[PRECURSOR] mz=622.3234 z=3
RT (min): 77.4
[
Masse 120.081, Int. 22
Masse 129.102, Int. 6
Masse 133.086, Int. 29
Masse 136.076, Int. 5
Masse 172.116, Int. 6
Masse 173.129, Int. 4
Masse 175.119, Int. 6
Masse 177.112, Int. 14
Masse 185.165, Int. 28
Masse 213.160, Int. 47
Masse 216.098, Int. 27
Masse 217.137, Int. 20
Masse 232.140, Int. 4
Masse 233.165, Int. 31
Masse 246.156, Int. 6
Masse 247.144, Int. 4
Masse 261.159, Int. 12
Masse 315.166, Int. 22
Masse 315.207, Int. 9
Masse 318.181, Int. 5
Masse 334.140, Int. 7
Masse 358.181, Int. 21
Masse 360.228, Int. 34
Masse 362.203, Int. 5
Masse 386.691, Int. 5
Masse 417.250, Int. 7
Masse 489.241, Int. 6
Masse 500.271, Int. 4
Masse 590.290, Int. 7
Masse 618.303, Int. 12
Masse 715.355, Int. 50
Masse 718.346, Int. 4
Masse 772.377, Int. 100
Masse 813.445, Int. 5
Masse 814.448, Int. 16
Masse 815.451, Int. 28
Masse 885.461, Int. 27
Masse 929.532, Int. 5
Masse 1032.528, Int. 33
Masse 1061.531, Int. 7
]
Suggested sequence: MLGEFLITK(gg)QTGAEGR
Confidence: 90%
Formula: C80H133N23O26S; Precursor mass error: -1.6 ppm; Matched intensity: 11%; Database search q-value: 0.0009; Protein: Succinate--CoA ligase [ADP-forming] subunit beta, mitochondrial (A0A0F7SWJ9); Residues: 106-121; Precursor neutral mass: 1863.948 Da; Order taken from the database: M1-I7, T8-K9, G12-E14
Interpreted peaks:
mz,ion
120.081,immonium F
175.119,y1
217.137,a2
232.140,y2
489.241,y5
590.290,y6
718.346,y7
1061.531,y9

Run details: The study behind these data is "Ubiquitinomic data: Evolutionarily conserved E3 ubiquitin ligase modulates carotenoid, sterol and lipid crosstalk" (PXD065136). Species: Phaffia rhodozyma. The digestion used trypsin. These are HCD spectra acquired on Q Exactive HF-X.